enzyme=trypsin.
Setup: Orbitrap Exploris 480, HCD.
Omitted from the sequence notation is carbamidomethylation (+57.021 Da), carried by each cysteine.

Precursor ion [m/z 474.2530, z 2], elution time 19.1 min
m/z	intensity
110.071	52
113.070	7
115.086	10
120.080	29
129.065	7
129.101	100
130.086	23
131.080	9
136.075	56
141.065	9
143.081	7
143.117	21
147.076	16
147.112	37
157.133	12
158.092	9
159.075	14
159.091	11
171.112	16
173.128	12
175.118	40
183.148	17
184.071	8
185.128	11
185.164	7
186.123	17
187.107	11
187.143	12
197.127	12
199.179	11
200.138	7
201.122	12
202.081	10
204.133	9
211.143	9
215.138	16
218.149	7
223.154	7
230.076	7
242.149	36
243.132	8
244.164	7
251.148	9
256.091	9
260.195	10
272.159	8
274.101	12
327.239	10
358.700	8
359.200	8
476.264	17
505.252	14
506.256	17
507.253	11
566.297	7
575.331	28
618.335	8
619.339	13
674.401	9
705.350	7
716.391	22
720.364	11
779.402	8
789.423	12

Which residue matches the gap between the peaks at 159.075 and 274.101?
The interval measures 115.026 and matches aspartate (D), residue mass 115.027.

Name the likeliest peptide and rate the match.
1. ASDVVMVAR (almost certain)

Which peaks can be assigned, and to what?
131.080 = a2+, 141.065 = b2-H2O+, 158.092 = y1-NH3+, 159.075 = b2+, 175.118 = y1+, 256.091 = b3-H2O+, 274.101 = b3+, 476.264 = y4+, 575.331 = y5+, 674.401 = y6+, 789.423 = y7+

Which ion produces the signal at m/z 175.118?
Ion y1+ is the peak at m/z 175.118: the last residue (R), charge 1+.

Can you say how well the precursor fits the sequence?
Calculated m/z: 474.2526; error: +0.9 ppm.